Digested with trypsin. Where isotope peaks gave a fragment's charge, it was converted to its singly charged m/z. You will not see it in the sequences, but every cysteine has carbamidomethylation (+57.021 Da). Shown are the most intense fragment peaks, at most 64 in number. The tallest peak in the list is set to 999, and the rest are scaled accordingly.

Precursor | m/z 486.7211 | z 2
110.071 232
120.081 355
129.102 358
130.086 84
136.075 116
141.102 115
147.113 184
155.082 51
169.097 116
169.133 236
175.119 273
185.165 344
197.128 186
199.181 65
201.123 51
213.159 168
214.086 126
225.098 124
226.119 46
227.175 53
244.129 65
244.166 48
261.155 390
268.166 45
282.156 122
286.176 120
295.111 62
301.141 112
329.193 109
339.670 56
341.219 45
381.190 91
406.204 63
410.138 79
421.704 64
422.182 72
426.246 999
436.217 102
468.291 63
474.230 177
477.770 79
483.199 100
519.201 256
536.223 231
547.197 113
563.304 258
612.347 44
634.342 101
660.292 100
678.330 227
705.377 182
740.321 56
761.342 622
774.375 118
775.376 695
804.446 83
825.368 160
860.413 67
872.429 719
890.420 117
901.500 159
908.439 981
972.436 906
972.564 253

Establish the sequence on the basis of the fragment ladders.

Given a precursor m/z of 486.7211 and a charge of 2+, the neutral mass equals 971.428 Da.

y series from the C-terminal end, starting value H2O + H+ (19.018):
y1 175.119: +156.101 = R
y3 329.193: +154.074 = perhaps G + P (order unknown)
y4 426.246: +97.053 = P
y5 563.304: +137.058 = H
y6 678.330: +115.026 = D
y7 825.368: +147.038 = M(+15.99)
Intact peptide (MH+) less the final y ion: 147.07 = F

b fragments, read from the N-terminus, starting with one proton (1.007):
b2 295.111: +294.104 = perhaps F + M(+15.99), or M + Y (order unknown)
b3 410.138: +115.027 = D
b4 547.197: +137.059 = H

So far the sequence reads FM(ox)DHP[gap 154.074]R, with masses in place of the unread parts.

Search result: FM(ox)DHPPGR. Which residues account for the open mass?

Gap 154.074 -> PG (154.074)
Peptide mass: 971.428 Da (calculated).

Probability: 0.99
Peak identities:
  175.119 y1
  329.193 y3
  426.246 y4
  563.304 y5
  282.156 y5(2+)
  678.330 y6
  339.670 y6(2+)
  825.368 y7
  295.111 b2
  410.138 b3
  547.197 b4
  483.199 b4-CH4SO
  519.201 a4
  972.436 parent
  110.071 immonium H
  120.081 immonium F